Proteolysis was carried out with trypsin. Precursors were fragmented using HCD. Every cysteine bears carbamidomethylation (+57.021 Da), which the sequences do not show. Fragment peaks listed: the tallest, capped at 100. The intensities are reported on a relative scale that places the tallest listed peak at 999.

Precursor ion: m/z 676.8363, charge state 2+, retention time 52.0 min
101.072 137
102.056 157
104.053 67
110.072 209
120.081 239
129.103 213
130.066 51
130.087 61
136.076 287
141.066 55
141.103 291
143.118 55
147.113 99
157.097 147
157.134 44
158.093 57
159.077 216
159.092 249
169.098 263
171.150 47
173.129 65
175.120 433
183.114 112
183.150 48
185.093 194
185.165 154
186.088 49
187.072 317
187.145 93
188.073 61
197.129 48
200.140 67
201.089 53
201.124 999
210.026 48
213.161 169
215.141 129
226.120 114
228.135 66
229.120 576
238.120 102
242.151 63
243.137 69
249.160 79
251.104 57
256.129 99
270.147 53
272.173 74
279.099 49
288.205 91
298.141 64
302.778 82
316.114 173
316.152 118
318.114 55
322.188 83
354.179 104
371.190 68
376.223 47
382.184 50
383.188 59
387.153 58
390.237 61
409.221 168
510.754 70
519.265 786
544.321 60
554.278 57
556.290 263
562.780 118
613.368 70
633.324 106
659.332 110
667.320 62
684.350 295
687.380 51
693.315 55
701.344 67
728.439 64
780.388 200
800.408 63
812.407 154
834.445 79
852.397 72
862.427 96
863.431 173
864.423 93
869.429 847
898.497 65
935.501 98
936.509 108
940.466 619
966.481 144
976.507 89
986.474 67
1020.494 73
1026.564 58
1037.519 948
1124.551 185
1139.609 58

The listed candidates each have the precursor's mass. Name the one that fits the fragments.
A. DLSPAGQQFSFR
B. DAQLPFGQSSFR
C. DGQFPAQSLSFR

The answer is A. Matches among the b and y ions: 14 for A, 4 for B and 3 for C.

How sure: very strong
Assignments: 175.120 = y1 +R, 322.188 = y2 +F, 409.221 = y3 +S, 556.290 = y4 +F, 684.350 = y5 +Q, 812.407 = y6 +Q, 869.429 = y7 +G, 940.466 = y8 +A, 1037.519 = y9 +P, 519.265 = y9²⁺, 1124.551 = y10 +S, 562.780 = y10²⁺, 229.120 = b2 +DL, 316.152 = b3 +S, 158.093 = y1-NH3, 667.320 = y5-NH3, 852.397 = y7-NH3, 1020.494 = y9-NH3, 510.754 = y9-NH3²⁺, 298.141 = b3-H2O, 201.124 = a2, 141.103 = internal-PA-CO, 157.097 = internal-SP-CO, 169.098 = internal-PA, 185.093 = internal-SP, 186.088 = internal-GQ, 226.120 = internal-PAG, 238.120 = internal-SPA-H2O, 256.129 = internal-SPA, 354.179 = internal-PAGQ, 101.072 = imm Q, 120.081 = imm F